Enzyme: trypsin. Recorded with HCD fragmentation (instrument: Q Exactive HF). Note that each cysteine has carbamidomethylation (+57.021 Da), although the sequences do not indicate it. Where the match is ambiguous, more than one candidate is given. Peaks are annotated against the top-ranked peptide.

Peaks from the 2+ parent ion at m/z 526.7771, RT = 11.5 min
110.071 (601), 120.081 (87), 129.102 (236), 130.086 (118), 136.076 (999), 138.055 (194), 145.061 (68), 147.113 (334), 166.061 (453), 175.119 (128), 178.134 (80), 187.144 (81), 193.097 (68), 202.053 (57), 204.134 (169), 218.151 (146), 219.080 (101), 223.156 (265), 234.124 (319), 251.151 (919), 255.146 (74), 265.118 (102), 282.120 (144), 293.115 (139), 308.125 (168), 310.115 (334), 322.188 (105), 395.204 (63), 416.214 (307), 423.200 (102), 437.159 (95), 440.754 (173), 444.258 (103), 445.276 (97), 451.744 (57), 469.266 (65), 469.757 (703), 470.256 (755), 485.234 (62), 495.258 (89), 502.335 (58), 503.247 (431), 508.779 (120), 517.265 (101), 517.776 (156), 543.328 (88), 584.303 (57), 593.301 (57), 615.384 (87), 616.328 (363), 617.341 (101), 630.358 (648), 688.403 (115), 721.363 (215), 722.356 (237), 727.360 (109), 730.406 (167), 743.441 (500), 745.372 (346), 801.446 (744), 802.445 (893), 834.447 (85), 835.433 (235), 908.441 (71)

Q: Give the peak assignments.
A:
  175.119 y1
  444.258 y4
  543.328 y5
  630.358 y6
  743.441 y7
  440.754 y8++
  469.266 y9++
  310.115 b3
  423.200 b4
  255.146 y2-NH3
  145.061 a2
  282.120 a3
  395.204 a4
  517.776 p-H2O++
  110.071 Imm-H

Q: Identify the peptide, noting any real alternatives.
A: N(deam)GHLSVTAPR, probability 98%